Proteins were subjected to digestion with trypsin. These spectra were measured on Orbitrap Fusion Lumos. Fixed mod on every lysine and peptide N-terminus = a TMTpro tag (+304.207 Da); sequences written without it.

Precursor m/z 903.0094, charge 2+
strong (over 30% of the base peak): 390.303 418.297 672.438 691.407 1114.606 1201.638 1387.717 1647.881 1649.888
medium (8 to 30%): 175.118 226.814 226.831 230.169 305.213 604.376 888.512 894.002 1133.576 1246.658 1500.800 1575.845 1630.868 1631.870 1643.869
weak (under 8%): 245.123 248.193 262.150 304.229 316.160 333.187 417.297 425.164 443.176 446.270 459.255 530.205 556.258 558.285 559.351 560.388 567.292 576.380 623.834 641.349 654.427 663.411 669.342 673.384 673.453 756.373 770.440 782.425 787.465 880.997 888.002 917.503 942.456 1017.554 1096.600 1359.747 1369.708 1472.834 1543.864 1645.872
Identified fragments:
mz,ion
175.12,y(1)+
262.15,y(2)+
333.19,y(3)+
446.27,y(4)+
559.35,y(5)+
672.44,y(6)+
787.47,y(7)+
888.51,y(8)+
1017.55,y(9)+
1114.61,y(10)+
1201.64,y(11)+
1387.72,y(12)+
418.30,b(1)+
604.38,b(2)+
691.41,b(3)+
917.50,b(5)+
1133.58,b(7)+
1246.66,b(8)+
1359.75,b(9)+
1472.83,b(10)+
1543.86,b(11)+
245.12,y(2)-NH3+
316.16,y(3)-NH3+
654.43,y(6)-H2O+
1096.60,y(10)-H2O+
1369.71,y(12)-H2O+
390.30,a(1)+
576.38,a(2)+
663.41,a(3)+
894.00,prec-H2O++
443.18,internal PETD
556.26,internal PETDL
669.34,internal PETDLL
305.21,cleaved tag
Sequence: IWSPETDLLLASR
Estimated confidence: 0.99
Chemical formula: C76[13C]7H134N18[15N]2O24
Calculated mass: 1804.0055 Da
Backbone bonds with an ion: 12 of 12
Precursor neutral mass: 1804.004 Da
Order not fixed by the main ion series: none